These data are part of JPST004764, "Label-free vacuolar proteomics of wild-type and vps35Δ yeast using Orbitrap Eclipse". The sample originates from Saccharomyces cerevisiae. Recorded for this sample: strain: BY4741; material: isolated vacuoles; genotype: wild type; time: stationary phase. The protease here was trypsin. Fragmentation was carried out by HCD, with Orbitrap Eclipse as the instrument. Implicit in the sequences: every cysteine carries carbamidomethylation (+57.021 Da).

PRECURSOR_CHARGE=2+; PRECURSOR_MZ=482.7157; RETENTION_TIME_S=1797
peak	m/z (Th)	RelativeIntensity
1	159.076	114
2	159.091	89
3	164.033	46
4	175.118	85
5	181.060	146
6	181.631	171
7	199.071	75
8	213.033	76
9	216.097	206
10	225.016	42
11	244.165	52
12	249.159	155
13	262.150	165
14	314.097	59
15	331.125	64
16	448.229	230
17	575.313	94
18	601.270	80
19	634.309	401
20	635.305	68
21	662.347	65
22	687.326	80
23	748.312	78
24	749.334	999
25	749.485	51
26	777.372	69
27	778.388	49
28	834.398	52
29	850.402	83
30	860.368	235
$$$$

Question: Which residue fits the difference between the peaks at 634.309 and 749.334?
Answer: Spacing 115.025 -> aspartate (D), residue mass 115.027.

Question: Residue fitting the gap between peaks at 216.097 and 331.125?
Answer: gap=115.028; residue=aspartate (D); residue mass=115.027

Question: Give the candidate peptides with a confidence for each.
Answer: SQDWWSR, probability 99%

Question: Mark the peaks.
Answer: 159.091 imm(W), 175.118 y1, 199.071 b2-NH3, 216.097 b2, 262.150 y2, 314.097 b3-NH3, 331.125 b3, 448.229 y3, 634.309 y4, 749.334 y5, 860.368 y6-NH3